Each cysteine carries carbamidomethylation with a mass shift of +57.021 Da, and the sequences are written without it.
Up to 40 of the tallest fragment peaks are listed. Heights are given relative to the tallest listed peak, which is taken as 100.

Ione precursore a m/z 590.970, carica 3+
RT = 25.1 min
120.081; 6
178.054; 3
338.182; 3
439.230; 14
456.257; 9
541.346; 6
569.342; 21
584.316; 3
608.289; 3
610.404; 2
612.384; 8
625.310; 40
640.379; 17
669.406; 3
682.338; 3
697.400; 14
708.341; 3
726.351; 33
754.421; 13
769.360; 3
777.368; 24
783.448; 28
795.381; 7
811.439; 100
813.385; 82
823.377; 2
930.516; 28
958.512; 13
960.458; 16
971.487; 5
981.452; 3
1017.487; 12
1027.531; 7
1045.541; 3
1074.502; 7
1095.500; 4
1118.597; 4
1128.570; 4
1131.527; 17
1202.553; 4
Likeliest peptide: DRALLAGGGFSTWTYR
Reliability: 99%
Mods: none | Calculated mass: 1769.8849 Da | Intensity explained: 90% | Backbone bonds with an ion: 11 of 15 | Source protein: Exostosin-2 (EXT2, Q93063) | Organism: Homo sapiens | Measured neutral mass: 1769.888 Da | Order not shown by the fragments: D1-L4, Y15-R16
Matched peaks:
120.081; 6 imm(F)
178.054; 3 none
338.182; 3 y_2
439.230; 14 y_3
456.257; 9 b_4
541.346; 6 a_5
569.342; 21 b_5
584.316; 3 none
608.289; 3 y_4-NH3
610.404; 2 none
612.384; 8 a_6
625.310; 40 y_4
640.379; 17 b_6
669.406; 3 a_7
682.338; 3 none
697.400; 14 b_7
708.341; 3 y_5-H2O
726.351; 33 y_5
754.421; 13 b_8
769.360; 3 none
777.368; 24 none
783.448; 28 a_9
795.381; 7 y_6-H2O
811.439; 100 b_9
813.385; 82 y_6
823.377; 2 none
930.516; 28 a_10
958.512; 13 b_10
960.458; 16 y_7
971.487; 5 none
981.452; 3 none
1017.487; 12 y_8
1027.531; 7 b_11-H2O
1045.541; 3 b_11
1074.502; 7 y_9
1095.500; 4 none
1118.597; 4 none
1128.570; 4 none
1131.527; 17 y_10
1202.553; 4 y_11

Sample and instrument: The sample was taken from Homo sapiens. Quality control of a purified recombinant human EXT1-EXT2 heparan sulfate polymerase complex, secreted from FreeStyle 293-F cells, before cryo-EM structure determination. A single proteomic run of the purified protein was made to confirm its composition. Purified EXT1-EXT2 complex separated by SDS-PAGE, in-gel trypsin digestion; nanoLC (Reprosil C18, 50 min gradient) coupled to Q Exactive Plus, data-dependent top-10 HCD, positive mode. Sample conditions: strain: FreeStyle 293-F; material: purified recombinant protein complex (EXT1-EXT2); genotype: co-expression of N-terminally truncated EXT1 and EXT2 (His-tagged, secreted); extract: in-gel trypsin digest. Proteolytic enzyme: trypsin.